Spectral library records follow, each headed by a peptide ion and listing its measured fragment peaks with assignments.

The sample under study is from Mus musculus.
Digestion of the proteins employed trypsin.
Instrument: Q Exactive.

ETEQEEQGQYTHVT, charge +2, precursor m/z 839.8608
BEGIN PEAKS
511.2280; 999
658.2940; 859
805.3890; 649 y7
483.2270; 629
213.0870; 509 b2-H2O
258.1080; 509
240.0980; 450
342.1300; 450 b3-H2O
630.3030; 450
466.2100; 390
1191.5300; 390 y10
620.3050; 380 y5
1062.4800; 340 y9
324.1190; 330
359.1570; 320 int(TEQ)
457.2390; 310 y4
470.1900; 310 b4-H2O
356.1930; 300 y3
599.2330; 300 b5-H2O
933.4430; 190 y8
681.2990; 180
493.2160; 170
203.1030; 160 a2
617.2380; 160 b5
686.3300; 160
498.1850; 150
285.1370; 140
587.2600; 140 y10-H2O²⁺
916.4230; 130 y8-NH3
1045.4800; 130
231.0980; 120 b2
370.1260; 120
417.2000; 120
640.2870; 120
808.0890; 120
1302.5601; 120 y11-NH3
195.0760; 110
399.1870; 110
523.2330; 110 y9-NH3²⁺
611.3490; 110
241.0820; 100
501.2440; 100 int(YTHV)
562.2490; 100
948.4060; 100
237.1350; 90
296.1240; 90
423.2590; 90
645.2640; 90
694.3420; 90
1097.4301; 90
END PEAKS
Certainty: near certain, 99%

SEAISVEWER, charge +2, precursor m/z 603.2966
BEGIN PEAKS
805.3830; 999 y6
217.0820; 759 b2
288.1190; 759 b3
136.0760; 430
989.5040; 400 y8
189.0870; 390 a2
918.4690; 270 y7
718.3500; 210 y5
753.3780; 170
157.1340; 150 int(AI-CO)
175.1190; 140 y1
619.2850; 140 y4
120.0810; 130
1003.5100; 130
900.4450; 120
175.0900; 110
127.0870; 90
490.2390; 90 y3
100.1120; 80
110.0720; 80
129.1020; 80
171.0770; 80
283.1450; 80
115.0870; 70
203.0850; 70
373.2080; 70 a4
114.1280; 60
597.2930; 60
845.4380; 60
102.0560; 50 immonium E
126.0550; 50
143.0820; 50
154.0500; 50
159.0920; 50 immonium W
185.1290; 50 int(AI)
304.1610; 50 y2
319.1980; 50
807.3790; 50
916.4820; 50
147.1130; 40
174.0550; 40
201.1240; 40 int(IS)
279.1330; 40
991.5050; 40
130.0860; 30
401.2010; 30 b4
489.2780; 30
1063.4900; 30
END PEAKS
Certainty: very likely, 90%

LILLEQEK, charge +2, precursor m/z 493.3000
BEGIN PEAKS
199.1800; 999 a2
759.4250; 589 y6
227.1750; 490 b2
185.1650; 220
774.4360; 200
646.3400; 160 y5
659.3840; 150
101.0710; 100 immonium Q
533.2560; 100 y4
147.1130; 90 y1
872.5070; 90 y7
129.1020; 80 y1-H2O
157.1330; 80
175.1190; 80
185.1290; 80
213.1600; 80
631.3410; 80
887.5200; 80
120.0810; 60
444.2670; 60
114.1280; 50
136.0760; 50
371.1950; 50 int(LEQ)
404.2140; 50 y3
515.2470; 50 y4-H2O
130.0870; 40 y1-NH3
242.1500; 40
276.1560; 40 y2
419.1900; 40
518.2570; 40
803.4340; 40
100.1120; 30
169.1340; 30
173.1290; 30
197.1290; 30
201.1240; 30
223.1090; 30
248.1610; 30
258.1100; 30 int(EQ)
294.1810; 30
387.1930; 30
561.3230; 30
572.3760; 30
624.3540; 30
689.3940; 30
742.3970; 30 y6-NH3
END PEAKS
Certainty: near certain, 99%

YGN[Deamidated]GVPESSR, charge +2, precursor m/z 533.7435
BEGIN PEAKS
575.2790; 999 y5
136.0760; 879 immonium Y
903.4150; 310 y9
464.2150; 230 a5
846.3940; 210 y8
731.3690; 160 y7
221.0920; 130 b2
288.1430; 120 y5²⁺
193.0970; 110 a2
301.1510; 110
145.0610; 70 int(GN[Deamidated]-CO)
329.1460; 70 int(GN[Deamidated]GV)
393.1420; 70 b4
349.1850; 60 y3
674.3440; 60 y6
446.2020; 50
244.1300; 40
492.2090; 40 b5
127.0510; 20
148.0750; 20
175.1190; 20 y1
226.1180; 20
230.0780; 20 int(GN[Deamidated]G)
275.1380; 20
283.1410; 20
336.1210; 20 b3
478.2280; 20 y4
558.2560; 20 y5-NH3
114.2760; 10
124.1490; 10
129.1020; 10
145.8560; 10
147.0440; 10
173.0560; 10 int(GN[Deamidated])
204.0650; 10
272.1240; 10 int(N[Deamidated]GV)
365.1420; 10
419.1920; 10
547.4950; 10
640.4020; 10
885.4140; 10 y9-H2O
END PEAKS
Certainty: near certain, 99%

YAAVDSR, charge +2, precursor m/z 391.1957
BEGIN PEAKS
136.0760; 999 immonium Y
207.1130; 450 a2
547.2830; 370 y5
262.1510; 360 y2
149.0240; 280
618.3200; 250 y6
235.1070; 210 b2
571.2930; 150
175.1200; 140 y1
110.0720; 130
129.1020; 110
377.1780; 90 y3
476.2460; 90 y4
185.1650; 80
167.0340; 70
288.2040; 40
306.1460; 40 b3
503.7520; 40
120.0810; 30
147.1130; 30
158.0930; 30 y1-NH3
173.1290; 30
201.1240; 30
209.1400; 30
223.1080; 30
237.1350; 30
532.2630; 30
545.3410; 30
101.0720; 20
102.0560; 20
115.0870; 20
130.0870; 20
147.0440; 20
175.1430; 20
213.1600; 20
297.6800; 20
399.8640; 20
454.4480; 20
496.5440; 20
500.2810; 20
541.2750; 20
104.2970; 10
151.1750; 10
END PEAKS
Certainty: near certain, 99%

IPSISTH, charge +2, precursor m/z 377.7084
BEGIN PEAKS
321.1660; 999 y6²⁺
156.0770; 280 y1
544.2730; 280 y5
641.3240; 200 y6
344.1560; 120 y3
136.0760; 110
185.0920; 110 int(PS)
457.2410; 100 y4
110.0720; 90 immonium H
257.1250; 90 y2
183.1490; 80 a2
129.1030; 70
120.0810; 60
157.0970; 60 int(PS-CO)
211.1450; 60 b2
147.1130; 40
173.1280; 40 int(SI-CO)
175.1190; 40
312.1600; 40 y6-H2O²⁺
102.0560; 30
200.1400; 30
201.1230; 30 int(SI)
280.1660; 30 b3-H2O
298.1720; 30 b3
468.2450; 30
527.3340; 30
554.2580; 30
623.3150; 30 y6-H2O
130.0860; 20
432.2440; 20
126.0550; 10
204.1350; 10
226.1190; 10
227.1750; 10
239.1150; 10 y2-H2O
261.1560; 10
359.2190; 10
385.2090; 10 int(PSIS)
END PEAKS
Certainty: near certain, 99%